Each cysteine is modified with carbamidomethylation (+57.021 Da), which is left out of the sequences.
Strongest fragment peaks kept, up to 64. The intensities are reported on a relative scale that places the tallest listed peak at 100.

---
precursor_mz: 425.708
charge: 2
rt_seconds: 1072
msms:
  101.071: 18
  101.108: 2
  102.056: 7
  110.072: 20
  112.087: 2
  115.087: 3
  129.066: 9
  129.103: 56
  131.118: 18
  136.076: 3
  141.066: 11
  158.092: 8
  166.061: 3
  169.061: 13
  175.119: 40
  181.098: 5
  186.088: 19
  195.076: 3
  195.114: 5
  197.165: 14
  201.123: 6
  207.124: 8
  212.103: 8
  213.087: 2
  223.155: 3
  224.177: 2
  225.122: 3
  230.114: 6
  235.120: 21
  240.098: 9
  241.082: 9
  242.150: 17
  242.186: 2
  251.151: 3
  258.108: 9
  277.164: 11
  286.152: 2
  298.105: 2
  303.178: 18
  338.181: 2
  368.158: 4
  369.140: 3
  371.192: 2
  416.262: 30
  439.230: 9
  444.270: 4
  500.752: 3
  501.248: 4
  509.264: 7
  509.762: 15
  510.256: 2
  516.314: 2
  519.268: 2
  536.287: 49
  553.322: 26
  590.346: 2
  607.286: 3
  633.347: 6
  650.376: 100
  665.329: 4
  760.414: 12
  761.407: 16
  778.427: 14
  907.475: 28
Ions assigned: {"175.119": "y(1) +R", "338.181": "y(2) +Y", "439.230": "y(3) +T", "536.287": "y(4) +P", "665.329": "y(5) +E", "186.088": "b(2) +AN", "169.061": "b(2)-17", "298.105": "b(3)-17", "158.092": "a(2)", "102.056": "imm E", "112.087": "imm R-17", "136.076": "imm Y"}
Interpretation: ANEPTYR
Match probability: 99%
Formula: C36H55N11O13; Theoretical neutral mass: 849.3981 Da; Matched intensity: 21%; Cleavages seen: 5 of 6; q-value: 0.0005; From protein: Cyclic nucleotide-binding domain-containing protein (HMPREF9195_01483, A0AA87TEU2); Precursor neutral mass: 849.401 Da; Order not shown by the fragments: A1-N2

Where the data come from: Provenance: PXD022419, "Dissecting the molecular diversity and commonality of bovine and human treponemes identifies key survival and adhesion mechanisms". The sample: material: cell pellet. Peptides were generated by digestion with trypsin. The spectra were recorded on Q Exactive.